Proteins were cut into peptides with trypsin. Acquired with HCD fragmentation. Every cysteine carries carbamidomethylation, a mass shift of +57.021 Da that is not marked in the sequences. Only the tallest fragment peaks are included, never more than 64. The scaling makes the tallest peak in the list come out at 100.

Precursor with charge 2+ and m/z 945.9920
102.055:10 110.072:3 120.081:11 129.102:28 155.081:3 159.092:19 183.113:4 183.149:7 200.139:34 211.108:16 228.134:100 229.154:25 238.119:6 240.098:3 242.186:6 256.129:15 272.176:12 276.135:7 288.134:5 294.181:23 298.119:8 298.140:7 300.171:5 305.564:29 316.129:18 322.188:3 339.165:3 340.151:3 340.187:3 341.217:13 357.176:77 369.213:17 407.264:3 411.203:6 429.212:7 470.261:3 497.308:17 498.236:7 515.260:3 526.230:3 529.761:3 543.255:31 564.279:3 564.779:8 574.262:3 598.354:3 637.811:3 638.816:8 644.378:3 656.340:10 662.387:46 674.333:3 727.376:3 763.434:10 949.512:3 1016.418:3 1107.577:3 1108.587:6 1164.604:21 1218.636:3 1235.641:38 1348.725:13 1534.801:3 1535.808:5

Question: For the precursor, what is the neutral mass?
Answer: (m/z − 1.00728) × 2 = 1889.969 Da.

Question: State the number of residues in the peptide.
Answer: The peptide is 17 residues long.

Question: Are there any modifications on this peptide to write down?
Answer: Nope.

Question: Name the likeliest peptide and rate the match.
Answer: NLEWIAGGTWTPSALKF [very high, 99%]

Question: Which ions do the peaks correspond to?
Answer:
Imm-E	102.06
Imm-F	120.08
Imm-W	159.09
a2	200.14
b2-NH3	211.11
b2	228.13
PSA-H2O internal	238.12
LK internal	242.19
PSA internal	256.13
WI-CO internal	272.18
TW internal	288.13
y2	294.18
EW-H2O internal	298.12
WI internal	300.17
EW internal	316.13
b3-H2O	339.17
b3-NH3	340.15
b3	357.18
PSAL internal	369.21
y3	407.26
LEW-H2O internal	411.20
LEW internal	429.21
PSALK internal	497.31
a4	515.26
b4-NH3	526.23
b4	543.26
y6-H2O	644.38
b5	656.34
y6	662.39
b6	727.38
y7	763.43
y8	949.51
y10	1107.58
y11	1164.60
y12	1235.64
y13	1348.73
y14	1534.80
y14 M+1	1535.81

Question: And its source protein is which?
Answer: Collagen alpha-2(VI) chain (Col6a2, Q02788), residues 708 to 724.

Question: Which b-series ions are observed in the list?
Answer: b2, b3, b4, b5 and b6.

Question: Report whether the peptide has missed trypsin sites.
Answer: missed=1; after K16.

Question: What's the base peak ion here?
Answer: The signal at m/z 228.134 is annotated b2: the first 2 residues (NL), charge 1+.